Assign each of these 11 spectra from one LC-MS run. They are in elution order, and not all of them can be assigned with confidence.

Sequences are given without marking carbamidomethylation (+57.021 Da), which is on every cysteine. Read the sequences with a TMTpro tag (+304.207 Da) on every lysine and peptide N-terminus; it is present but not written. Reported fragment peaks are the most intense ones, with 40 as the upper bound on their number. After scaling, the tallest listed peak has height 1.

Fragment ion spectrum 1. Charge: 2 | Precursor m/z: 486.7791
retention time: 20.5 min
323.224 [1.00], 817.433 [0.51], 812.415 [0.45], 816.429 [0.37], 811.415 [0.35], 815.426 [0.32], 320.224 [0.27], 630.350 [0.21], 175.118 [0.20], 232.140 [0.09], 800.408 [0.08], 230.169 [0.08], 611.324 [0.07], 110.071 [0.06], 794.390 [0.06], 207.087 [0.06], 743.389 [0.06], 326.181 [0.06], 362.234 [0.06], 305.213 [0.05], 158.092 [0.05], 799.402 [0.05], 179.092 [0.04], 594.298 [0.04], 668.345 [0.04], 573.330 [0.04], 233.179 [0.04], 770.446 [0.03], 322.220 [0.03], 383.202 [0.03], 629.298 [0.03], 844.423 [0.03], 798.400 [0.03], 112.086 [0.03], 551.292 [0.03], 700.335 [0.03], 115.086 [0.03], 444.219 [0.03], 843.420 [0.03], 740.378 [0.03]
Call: GPGGGPAR
Confidence: 85%
Competing matches: none
Elemental formula: C35[13C]7H70N12[15N]2O12
Matched intensity: 16%
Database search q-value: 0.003
Protein: Matrix remodeling-associated protein 8 (MXRA8, Q9BRK3)
Organism: Homo sapiens
Observed mass: 971.544 Da
Order not shown by the fragments: P2-G4, P6-A7
Assignments: immonium R-NH3 (112.086); y1-NH3+ (158.092); y1+ (175.118); intact tag (305.213); y3-NH3+ (326.181); b1+ (362.234); y4-NH3+ (383.202); b4+ (573.330); y7-NH3+ (594.298); y7+ (611.324); b5+ (630.350)

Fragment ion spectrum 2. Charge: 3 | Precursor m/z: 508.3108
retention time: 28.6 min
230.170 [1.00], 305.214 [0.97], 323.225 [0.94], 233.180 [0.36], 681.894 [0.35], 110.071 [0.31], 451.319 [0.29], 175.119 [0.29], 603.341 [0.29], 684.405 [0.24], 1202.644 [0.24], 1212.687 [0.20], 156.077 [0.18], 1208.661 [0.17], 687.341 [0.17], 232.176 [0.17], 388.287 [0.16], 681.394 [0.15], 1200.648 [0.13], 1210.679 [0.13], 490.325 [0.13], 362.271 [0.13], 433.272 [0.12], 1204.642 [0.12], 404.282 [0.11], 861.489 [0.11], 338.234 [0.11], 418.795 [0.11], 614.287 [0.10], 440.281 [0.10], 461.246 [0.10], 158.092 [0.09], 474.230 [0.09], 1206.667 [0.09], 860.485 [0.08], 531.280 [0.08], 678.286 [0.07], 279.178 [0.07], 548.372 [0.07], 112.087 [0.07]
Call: VKPETQGR
Confidence: 75%
Competing matches: none
Observed mass: 1521.911 Da
Assignments: immonium R-NH3 (112.087); y1-NH3+ (158.092); y1+ (175.119); intact tag (305.214); b1+ (404.282); b2++ (418.795); y4+ (461.246); y6+ (687.341)

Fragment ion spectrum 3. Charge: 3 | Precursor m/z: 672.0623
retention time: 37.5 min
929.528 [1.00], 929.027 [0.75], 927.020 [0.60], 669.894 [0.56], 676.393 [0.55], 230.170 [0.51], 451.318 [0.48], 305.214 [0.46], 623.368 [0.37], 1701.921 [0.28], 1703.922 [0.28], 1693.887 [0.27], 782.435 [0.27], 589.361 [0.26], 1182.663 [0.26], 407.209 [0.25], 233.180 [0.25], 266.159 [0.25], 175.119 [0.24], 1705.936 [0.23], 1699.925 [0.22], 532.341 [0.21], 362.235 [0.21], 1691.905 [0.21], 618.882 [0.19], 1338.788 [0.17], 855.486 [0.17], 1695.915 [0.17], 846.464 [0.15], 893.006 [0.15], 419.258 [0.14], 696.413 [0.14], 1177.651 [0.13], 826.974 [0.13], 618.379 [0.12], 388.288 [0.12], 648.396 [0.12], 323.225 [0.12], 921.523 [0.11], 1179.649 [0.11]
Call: no reliable match
Observed mass: 2013.165 Da

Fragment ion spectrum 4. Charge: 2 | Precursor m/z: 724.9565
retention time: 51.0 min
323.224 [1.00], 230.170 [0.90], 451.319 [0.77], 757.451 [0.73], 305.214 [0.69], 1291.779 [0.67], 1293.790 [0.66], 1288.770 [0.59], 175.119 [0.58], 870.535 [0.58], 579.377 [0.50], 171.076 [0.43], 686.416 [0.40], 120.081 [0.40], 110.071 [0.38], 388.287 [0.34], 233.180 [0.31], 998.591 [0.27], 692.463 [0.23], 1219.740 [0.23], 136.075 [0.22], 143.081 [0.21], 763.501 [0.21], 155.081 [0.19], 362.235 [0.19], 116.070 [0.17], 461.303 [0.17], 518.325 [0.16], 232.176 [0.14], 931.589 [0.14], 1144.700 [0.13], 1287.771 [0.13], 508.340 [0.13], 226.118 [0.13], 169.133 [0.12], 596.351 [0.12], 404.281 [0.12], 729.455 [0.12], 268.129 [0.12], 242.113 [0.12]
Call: RQPAIQK
Confidence: 25%
Competing matches: none
Observed mass: 1447.898 Da
Assignments: intact tag (305.214); y1+ (451.319); b1+ (461.303); y2+ (579.377); b3+ (686.416); y3+ (692.463); b4+ (757.451); y4+ (763.501); b5+ (870.535); b6+ (998.591)

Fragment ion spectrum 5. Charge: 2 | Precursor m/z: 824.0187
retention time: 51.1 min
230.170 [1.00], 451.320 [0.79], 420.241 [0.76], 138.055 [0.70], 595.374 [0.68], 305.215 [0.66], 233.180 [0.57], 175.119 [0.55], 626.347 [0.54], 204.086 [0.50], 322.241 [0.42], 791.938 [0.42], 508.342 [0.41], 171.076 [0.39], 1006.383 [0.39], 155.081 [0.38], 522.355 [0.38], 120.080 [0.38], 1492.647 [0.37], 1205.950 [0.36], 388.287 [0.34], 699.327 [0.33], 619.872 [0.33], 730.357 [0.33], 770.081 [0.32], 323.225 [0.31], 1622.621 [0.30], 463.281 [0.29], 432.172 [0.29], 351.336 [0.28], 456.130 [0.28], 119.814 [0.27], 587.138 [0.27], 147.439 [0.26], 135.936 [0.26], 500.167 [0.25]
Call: no reliable match
Observed mass: 1646.023 Da

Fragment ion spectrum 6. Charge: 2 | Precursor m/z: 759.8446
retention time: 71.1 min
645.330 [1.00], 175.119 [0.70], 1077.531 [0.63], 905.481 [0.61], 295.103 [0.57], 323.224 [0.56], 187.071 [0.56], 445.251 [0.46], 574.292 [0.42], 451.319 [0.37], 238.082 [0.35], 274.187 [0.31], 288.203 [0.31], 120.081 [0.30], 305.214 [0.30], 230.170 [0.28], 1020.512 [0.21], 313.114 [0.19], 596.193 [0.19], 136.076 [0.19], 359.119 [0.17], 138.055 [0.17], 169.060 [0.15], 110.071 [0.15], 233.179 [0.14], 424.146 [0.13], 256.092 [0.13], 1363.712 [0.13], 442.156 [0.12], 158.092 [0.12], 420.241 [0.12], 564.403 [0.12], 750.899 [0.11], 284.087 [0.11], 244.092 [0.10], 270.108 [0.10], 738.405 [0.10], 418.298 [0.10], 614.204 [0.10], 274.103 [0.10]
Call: none found
Observed mass: 1517.675 Da

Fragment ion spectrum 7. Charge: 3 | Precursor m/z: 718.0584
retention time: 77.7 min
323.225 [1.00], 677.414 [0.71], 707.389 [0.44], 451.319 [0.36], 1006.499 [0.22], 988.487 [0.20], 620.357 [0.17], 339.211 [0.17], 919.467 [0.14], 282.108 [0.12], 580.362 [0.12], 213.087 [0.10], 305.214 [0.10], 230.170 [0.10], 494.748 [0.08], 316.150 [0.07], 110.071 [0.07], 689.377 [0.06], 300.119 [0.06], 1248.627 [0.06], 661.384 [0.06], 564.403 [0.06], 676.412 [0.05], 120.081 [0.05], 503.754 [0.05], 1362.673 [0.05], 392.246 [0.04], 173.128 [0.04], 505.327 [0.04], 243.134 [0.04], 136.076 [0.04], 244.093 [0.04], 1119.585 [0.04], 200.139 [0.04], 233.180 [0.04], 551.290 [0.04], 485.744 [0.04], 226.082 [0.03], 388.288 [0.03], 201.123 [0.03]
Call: unassigned
Observed mass: 2151.153 Da

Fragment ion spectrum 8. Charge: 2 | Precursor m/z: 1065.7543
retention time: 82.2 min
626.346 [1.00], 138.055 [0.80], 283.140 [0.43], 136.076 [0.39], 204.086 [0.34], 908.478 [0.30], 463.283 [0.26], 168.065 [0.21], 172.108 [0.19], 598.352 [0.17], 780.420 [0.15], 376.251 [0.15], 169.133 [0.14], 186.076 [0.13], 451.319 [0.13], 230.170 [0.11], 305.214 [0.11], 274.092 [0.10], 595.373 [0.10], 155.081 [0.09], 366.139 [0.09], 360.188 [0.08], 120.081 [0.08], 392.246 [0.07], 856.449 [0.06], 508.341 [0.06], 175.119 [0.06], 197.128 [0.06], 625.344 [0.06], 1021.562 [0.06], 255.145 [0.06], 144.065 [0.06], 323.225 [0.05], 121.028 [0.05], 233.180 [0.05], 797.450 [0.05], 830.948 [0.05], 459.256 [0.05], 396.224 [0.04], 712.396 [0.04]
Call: unknown
Observed mass: 2129.494 Da

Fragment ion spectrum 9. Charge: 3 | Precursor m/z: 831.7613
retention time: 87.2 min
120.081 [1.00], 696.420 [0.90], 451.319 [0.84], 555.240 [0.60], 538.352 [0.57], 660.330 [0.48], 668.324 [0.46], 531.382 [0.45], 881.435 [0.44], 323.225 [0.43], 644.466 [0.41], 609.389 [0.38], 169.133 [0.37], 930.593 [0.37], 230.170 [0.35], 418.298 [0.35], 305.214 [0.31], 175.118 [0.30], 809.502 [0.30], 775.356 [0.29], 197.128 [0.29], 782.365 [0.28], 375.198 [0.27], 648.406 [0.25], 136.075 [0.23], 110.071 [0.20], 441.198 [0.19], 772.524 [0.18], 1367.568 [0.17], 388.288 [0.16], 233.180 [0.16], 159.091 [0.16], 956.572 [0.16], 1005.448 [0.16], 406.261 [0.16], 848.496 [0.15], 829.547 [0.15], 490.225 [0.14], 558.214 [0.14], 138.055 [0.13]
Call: no reliable match
Observed mass: 2492.262 Da

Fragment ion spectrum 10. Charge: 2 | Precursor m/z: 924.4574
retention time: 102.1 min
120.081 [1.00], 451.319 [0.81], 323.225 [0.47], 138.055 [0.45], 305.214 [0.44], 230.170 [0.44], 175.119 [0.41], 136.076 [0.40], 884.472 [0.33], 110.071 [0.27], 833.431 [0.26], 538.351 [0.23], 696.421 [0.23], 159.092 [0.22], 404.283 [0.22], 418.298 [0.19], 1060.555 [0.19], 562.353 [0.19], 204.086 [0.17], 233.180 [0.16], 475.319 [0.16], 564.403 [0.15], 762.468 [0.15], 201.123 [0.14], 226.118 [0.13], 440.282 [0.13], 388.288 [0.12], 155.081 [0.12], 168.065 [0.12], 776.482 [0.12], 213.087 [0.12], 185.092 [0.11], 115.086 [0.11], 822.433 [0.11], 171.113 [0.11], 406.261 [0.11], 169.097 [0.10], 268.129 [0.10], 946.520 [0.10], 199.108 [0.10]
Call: not identified
Observed mass: 1846.900 Da

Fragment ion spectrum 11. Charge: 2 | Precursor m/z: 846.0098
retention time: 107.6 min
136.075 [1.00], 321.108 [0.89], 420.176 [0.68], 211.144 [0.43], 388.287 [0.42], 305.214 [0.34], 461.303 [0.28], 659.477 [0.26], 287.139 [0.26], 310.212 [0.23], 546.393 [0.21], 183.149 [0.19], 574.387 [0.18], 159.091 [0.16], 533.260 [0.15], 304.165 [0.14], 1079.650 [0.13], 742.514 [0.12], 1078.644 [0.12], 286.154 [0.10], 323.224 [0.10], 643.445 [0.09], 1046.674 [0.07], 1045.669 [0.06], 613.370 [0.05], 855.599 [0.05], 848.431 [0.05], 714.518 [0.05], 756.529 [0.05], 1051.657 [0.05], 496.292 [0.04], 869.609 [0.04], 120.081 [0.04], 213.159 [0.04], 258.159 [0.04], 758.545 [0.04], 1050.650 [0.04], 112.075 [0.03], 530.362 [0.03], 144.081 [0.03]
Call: unidentified
Observed mass: 1690.005 Da

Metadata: Source organism: Homo sapiens. Protease used: trypsin. Tandem mass spectra were obtained on Orbitrap Exploris 480 by means of HCD fragmentation.